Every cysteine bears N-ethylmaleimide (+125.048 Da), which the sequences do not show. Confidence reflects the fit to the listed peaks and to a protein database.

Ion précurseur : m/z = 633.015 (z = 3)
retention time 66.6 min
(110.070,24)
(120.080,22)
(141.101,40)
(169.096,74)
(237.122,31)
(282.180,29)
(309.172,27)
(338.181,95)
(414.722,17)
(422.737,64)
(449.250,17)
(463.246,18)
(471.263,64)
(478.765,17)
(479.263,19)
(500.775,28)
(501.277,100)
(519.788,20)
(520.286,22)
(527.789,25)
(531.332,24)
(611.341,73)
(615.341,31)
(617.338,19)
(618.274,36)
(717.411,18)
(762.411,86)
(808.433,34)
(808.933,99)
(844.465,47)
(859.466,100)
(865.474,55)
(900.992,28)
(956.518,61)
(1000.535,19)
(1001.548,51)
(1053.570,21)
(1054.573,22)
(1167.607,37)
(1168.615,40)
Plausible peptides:
1. PALPTHLGGPPPPVLDYR | 99%
Modified residues: none | Formula: C89H137N23O23 | Calculated monoisotopic mass: 1896.0258 Da | Matched intensity: 59% | Bonds covered: 9 of 17 | Precursor neutral mass: 1896.023 Da | Order not fixed by the main ion series: P1-A2, P4-H6, P13-D16, Y17-R18
Assigned peaks: y2 +YR 338.181, y6 762.411, y7 +P 859.466, y8 +P 956.518, y8(2+) 478.765, y9 +P 1053.570, y11 +GG 1167.607, y15(2+) 808.433, b2 +PA 169.096, b3 +L 282.180, b6 +PTH 617.338, b6(2+) 309.172, b9 +LGG 844.465, b9(2+) 422.737, b10(2+) +P 471.263, b11(2+) +P 519.788, a2 141.101, int(LPTH) 449.250, Imm-H 110.070, y8(2+) isotope 479.263, b11(2+) isotope 520.286, y9 isotope 1054.573, y11 isotope 1168.615

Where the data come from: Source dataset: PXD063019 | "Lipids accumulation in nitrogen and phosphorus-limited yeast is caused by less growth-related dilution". Species listed for the study: Yarrowia lipolytica and Rhodotorula toruloides. Sample details: strain: IFO0880; material: cells; method: label-free data-dependent acquisition, Orbitrap Fusion Lumos. Enzymatic digestion was performed using trypsin. These are HCD spectra.